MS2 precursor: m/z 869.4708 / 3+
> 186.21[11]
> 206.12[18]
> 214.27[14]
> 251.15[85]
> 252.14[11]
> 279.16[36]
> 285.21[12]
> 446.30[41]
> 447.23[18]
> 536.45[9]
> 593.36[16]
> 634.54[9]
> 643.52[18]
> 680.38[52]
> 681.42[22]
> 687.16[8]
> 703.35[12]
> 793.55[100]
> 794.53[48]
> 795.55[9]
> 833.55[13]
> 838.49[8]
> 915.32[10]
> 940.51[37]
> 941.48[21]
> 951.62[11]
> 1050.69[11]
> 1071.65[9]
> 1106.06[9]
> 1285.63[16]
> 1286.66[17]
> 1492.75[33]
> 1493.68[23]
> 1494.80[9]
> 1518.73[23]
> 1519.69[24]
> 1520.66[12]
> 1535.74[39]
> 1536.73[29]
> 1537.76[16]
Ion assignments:
ion	m/z
y12	1285.63
y12++	643.52
y13++	687.16
b2	214.27
b3	285.21
b6	680.38
b8	838.49
b9	951.62
b10	1050.69
y12-H2O++	634.54
a2 or y2-H2O	186.21
b6 isotope	681.42
What it could be:
  NVALPK(+57.02)GTIVLASPGWTTHSISDGK [35%]
Measured neutral mass: 2605.391 Da

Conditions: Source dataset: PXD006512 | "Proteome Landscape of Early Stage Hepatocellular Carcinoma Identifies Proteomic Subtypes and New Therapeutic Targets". The sample is from Homo sapiens. The protein sample was treated with trypsin for digestion. Peptides were fragmented with HCD and the spectra were recorded on Orbitrap Fusion. Expect fragment mass errors of up to 0.5 m/z.